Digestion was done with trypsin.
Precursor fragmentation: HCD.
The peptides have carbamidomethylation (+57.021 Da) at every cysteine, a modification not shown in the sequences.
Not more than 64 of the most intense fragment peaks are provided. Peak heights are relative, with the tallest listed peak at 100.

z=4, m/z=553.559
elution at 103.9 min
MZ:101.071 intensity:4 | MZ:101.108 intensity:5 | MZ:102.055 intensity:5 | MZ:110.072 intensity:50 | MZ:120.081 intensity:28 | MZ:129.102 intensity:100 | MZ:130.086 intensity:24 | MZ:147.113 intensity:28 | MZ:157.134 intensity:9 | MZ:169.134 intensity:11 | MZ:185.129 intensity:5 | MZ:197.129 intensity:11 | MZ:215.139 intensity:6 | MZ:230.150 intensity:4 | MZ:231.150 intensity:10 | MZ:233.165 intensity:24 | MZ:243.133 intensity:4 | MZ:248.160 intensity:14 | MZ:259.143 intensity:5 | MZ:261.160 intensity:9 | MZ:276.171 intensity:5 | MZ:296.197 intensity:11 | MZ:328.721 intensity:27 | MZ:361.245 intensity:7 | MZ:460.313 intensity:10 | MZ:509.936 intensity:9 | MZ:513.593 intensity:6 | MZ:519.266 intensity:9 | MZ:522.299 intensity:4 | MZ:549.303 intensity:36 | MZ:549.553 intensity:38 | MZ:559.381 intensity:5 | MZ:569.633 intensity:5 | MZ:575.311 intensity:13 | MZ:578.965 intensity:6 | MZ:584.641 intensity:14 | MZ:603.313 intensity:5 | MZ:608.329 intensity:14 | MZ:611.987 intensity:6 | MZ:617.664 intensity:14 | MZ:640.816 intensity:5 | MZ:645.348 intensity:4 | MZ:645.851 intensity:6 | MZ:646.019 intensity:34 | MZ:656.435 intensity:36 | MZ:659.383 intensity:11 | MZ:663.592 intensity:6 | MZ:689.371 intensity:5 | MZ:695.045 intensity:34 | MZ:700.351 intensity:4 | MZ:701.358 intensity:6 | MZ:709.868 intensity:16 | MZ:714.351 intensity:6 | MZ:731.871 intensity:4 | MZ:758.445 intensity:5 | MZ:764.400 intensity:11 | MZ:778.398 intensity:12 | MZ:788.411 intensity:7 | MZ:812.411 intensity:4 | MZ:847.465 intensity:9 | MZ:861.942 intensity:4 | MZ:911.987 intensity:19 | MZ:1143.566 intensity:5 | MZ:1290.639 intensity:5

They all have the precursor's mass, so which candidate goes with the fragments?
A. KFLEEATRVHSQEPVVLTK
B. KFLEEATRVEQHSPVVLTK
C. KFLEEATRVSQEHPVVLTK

Final answer: C, KFLEEATRVSQEHPVVLTK.

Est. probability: 99%
Fragment assignments: 147.11 [y1], 248.16 [y2], 361.25 [y3], 460.31 [y4], 559.38 [y5], 656.44 [y6], 328.72 [y6++], 522.30 [y14+++], 847.47 [y15++], 911.99 [y16++], 608.33 [y16+++], 646.02 [y17+++], 695.05 [y18+++], 276.17 [b2], 645.35 [b11++], 709.87 [b12++], 778.40 [b13++], 519.27 [b13+++], 584.64 [b15+++], 617.66 [b16+++], 129.10 [y1-H2O], 130.09 [y1-NH3], 230.15 [y2-H2O], 259.14 [b2-NH3], 101.11 [a1], 549.30 [p-NH3++++], 169.13 [internal PV-CO], 197.13 [internal PV], 215.14 [internal LT], 233.17 [internal FL-CO], 243.13 [internal LE], 261.16 [internal FL], 296.20 [internal PVV], 101.07 [imm(Q)], 102.06 [imm(E)], 110.07 [imm(H)], 120.08 [imm(F)], 549.55 [p-NH3++++ isotope], 645.85 [b11++ isotope]